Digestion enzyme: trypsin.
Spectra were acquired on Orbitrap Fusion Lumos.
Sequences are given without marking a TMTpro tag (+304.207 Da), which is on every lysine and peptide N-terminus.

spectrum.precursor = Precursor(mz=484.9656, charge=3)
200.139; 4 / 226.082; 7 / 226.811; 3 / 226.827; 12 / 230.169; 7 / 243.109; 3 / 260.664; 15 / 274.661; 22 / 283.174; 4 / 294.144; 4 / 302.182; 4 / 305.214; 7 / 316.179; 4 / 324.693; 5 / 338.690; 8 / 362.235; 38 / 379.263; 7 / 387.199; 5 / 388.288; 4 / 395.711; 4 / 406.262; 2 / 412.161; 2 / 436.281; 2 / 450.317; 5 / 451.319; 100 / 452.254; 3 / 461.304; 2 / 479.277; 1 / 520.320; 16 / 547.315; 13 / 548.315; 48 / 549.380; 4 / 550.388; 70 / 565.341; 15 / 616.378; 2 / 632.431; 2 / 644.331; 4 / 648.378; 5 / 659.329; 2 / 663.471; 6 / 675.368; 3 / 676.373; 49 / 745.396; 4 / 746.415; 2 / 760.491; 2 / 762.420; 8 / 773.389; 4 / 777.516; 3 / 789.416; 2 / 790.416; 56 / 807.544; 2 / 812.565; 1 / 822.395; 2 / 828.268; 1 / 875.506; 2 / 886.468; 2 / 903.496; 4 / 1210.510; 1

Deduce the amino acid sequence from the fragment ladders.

Precursor m/z 484.9656, charge 3+, neutral mass 1451.875 Da.

y series, read from the C-terminus, starting from water plus a proton (19.018):
y1 451.319: +432.301 = K(+304.21)
y2 550.388: +99.069 = V
y3 663.471: +113.083 = L/I
y4 777.516: +114.045 = N
Delta mass, final y ion to intact peptide (MH+): 675.37 = an unassigned stretch

b ladder, read from the N-terminal end, beginning with a proton (1.007):
b1 362.235: +361.228 = G with the terminal +304.21
b2 548.315: +186.080 = W
b3 676.373: +128.058 = Q
b4 790.416: +114.043 = N
b5 903.496: +113.080 = L/I
Mass difference, last b ion to MH+ minus H2O: 531.38 = a gap that fits K(+304.21) + V (order open)

Result: GWQNLVK, 1451.875 Da (calculated). The ladders do not distinguish L from I.

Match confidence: firm, 99%
Peaks accounted for: 451.319 y1, 550.388 y2, 663.471 y3, 777.516 y4, 362.235 b1, 548.315 b2, 676.373 b3, 790.416 b4, 903.496 b5, 760.491 y4-NH3, 773.389 b4-NH3, 886.468 b5-NH3, 520.320 a2, 648.378 a3, 762.420 a4, 875.506 a5, 243.109 int(QN), 305.214 cleaved tag